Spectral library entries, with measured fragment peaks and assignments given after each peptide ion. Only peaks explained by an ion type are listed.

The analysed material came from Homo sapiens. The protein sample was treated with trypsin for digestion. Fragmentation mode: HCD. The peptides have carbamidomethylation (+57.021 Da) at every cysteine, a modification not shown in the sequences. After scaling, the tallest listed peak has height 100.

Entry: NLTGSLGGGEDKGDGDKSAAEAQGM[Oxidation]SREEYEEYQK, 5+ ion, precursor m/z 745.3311
129.1021 : 11 (y1-H2O)
136.0755 : 7 (imm(Y))
147.1125 : 6 (y1)
200.1389 : 100 (a2)
211.1073 : 6 (b2-NH3)
228.0993 : 7 (TGS-H2O internal)
228.1337 : 35 (b2)
246.1079 : 11 (TGS internal)
258.1438 : 4 (y2-NH3)
275.1703 : 4 (y2)
329.1812 : 7 (b3)
438.2371 : 5 (y3)
567.2762 : 4 (y4)
741.7326 : 5 (p-H2O(5+))
741.9305 : 17 (p-NH3(5+))
742.1309 : 13 (p-NH3(5+)+i)
742.3307 : 11 (p-NH3(5+)+2i)
742.5286 : 5 (p-NH3(5+)+3i)
750.6695 : 4 (y19(3+))
782.8315 : 5 (y12(2+))
783.3331 : 5 (y12(2+)+i)
808.0203 : 8 (y21(3+))
846.8573 : 6 (y13(2+))
865.3692 : 5 (y23(3+))
882.3803 : 9 (y14(2+))
908.0695 : 3 (y24(3+))
946.9022 : 7 (y15(2+))
947.4030 : 10 (y15(2+)+i)
950.4147 : 3 (y16-CH4SO(2+))
982.4193 : 11 (y16(2+))
1017.9367 : 8 (y17(2+))
1027.4419 : 6 (y28(3+))
1027.7710 : 13 (y28(3+)+i)
1029.4535 : 4 (y18-CH4SO(2+))
1046.4458 : 24 (y29(3+))
1061.4541 : 14 (y18(2+))
1084.1360 : 4 (y30(3+))
Match probability: 99%

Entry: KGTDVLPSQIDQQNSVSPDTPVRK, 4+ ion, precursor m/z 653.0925
101.0708 : 22 (imm(Q))
129.1017 : 13 (y1-H2O)
186.1229 : 36 (b2)
295.1380 : 13 (PSQ-H2O internal)
313.1482 : 12 (PSQ internal)
356.1996 : 7 (b7(2+))
402.1959 : 9 (b4)
406.7332 : 17 (y7(2+))
450.2478 : 19 (y8(2+))
454.7425 : 6 (b9-H2O(2+))
499.3337 : 20 (y4)
501.2653 : 33 (b5)
541.2590 : 8 (PSQID internal)
586.3506 : 11 (a6)
596.3396 : 10 (b6-H2O)
614.3480 : 100 (b6)
655.8362 : 12 (y12-NH3(2+))
664.3453 : 8 (y12(2+))
715.4108 : 7 (y6)
719.8666 : 16 (y13-NH3(2+))
728.3798 : 13 (y13(2+))
777.3820 : 10 (y14-NH3(2+))
780.4260 : 12 (b8-H2O)
785.8899 : 34 (y14(2+))
812.4591 : 47 (y7)
842.4318 : 21 (y15(2+))
899.4894 : 51 (y8)
926.4894 : 42 (b9)
1039.5792 : 6 (b10)
1085.5924 : 11 (y10)
1095.5372 : 58 (b21-H2O(2+))
1199.6240 : 8 (y11)
Match probability: 99%

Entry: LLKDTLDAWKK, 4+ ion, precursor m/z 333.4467
101.1077 : 1 (imm(K))
129.1018 : 100 (y1-H2O)
130.0860 : 9 (y1-NH3)
147.1122 : 13 (y1)
159.0762 : 4 (DA-CO internal)
159.0908 : 28 (imm(W))
187.0706 : 2 (DA internal)
187.1433 : 7 (TL-CO internal)
189.0864 : 10 (DT-CO internal)
199.0705 : 1 (DT-H2O internal)
199.1796 : 8 (a2)
201.1227 : 5 (LD-CO internal)
215.1376 : 1 (TL internal)
217.0806 : 9 (DT internal)
229.1176 : 3 (LD internal)
230.1260 : 1 (AW-CO internal)
242.1852 : 5 (LK internal)
244.1284 : 4 (KD internal)
257.1956 : 2 (y2-H2O)
258.1221 : 2 (AW internal)
258.1803 : 2 (y2-NH3)
266.6642 : 17 (y4(2+))
275.2063 : 16 (y2)
315.1808 : 8 (WK internal)
324.1776 : 6 (y5(2+))
327.1659 : 1 (KDT-H2O internal)
329.1903 : 2 (p-NH3(4+))
345.1748 : 2 (KDT internal)
357.2108 : 4 (LKD internal)
368.8695 : 4 (y9(3+))
380.7209 : 5 (y6(2+))
406.5663 : 11 (y10(3+))
431.2466 : 2 (y7(2+))
445.1903 : 2 (DTLD internal)
458.2588 : 7 (LKDT internal)
461.2852 : 18 (y3)
479.7505 : 4 (y8-H2O(2+))
488.7560 : 11 (y8(2+))
532.3217 : 17 (y4)
543.7961 : 4 (y9-H2O(2+))
544.2957 : 4 (y9-NH3(2+))
552.8040 : 15 (y9(2+))
571.3414 : 4 (b5)
629.3392 : 2 (y5-H2O)
647.3475 : 30 (y5)
760.4297 : 13 (y6)
861.4799 : 4 (y7)
958.4918 : 2 (y8-H2O)
976.5060 : 6 (y8)
Match probability: 99%

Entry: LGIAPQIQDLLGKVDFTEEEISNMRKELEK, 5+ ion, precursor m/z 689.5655
101.0710 : 46 (imm(Q))
102.0547 : 38 (imm(E))
120.0804 : 42 (imm(F))
129.1017 : 72 (y1-H2O)
130.0856 : 17 (y1-NH3)
143.1174 : 27 (a2)
147.1121 : 21 (y1)
171.1120 : 48 (b2)
242.1481 : 56 (GIA internal)
284.1953 : 100 (b3)
327.2373 : 41 (a4)
339.2018 : 31 (PQI internal)
355.2320 : 92 (b4)
357.1753 : 32 (IQD internal)
467.2602 : 39 (y7(2+))
567.7992 : 44 (y9(2+))
580.3434 : 100 (b6)
582.2834 : 59 (PQIQD internal)
624.3395 : 48 (y10(2+))
693.4255 : 30 (b7)
744.3795 : 23 (y12-H2O(2+))
753.3815 : 93 (y12(2+))
761.3798 : 51 (y19(3+))
799.0762 : 56 (y20(3+))
817.9018 : 66 (y13(2+))
836.7690 : 29 (y21(3+))
868.4237 : 39 (y14(2+))
875.1107 : 83 (y22(3+))
917.8049 : 38 (y23(3+))
936.5056 : 41 (b9)
941.9656 : 28 (y15(2+))
942.4622 : 37 (y15(2+)+i)
955.4996 : 31 (y24(3+))
999.4717 : 50 (y16(2+))
1030.5336 : 22 (y26(3+))
1049.0038 : 64 (y17(2+))
1134.5841 : 21 (y9)
1141.5685 : 42 (y19(2+))
Match probability: 99%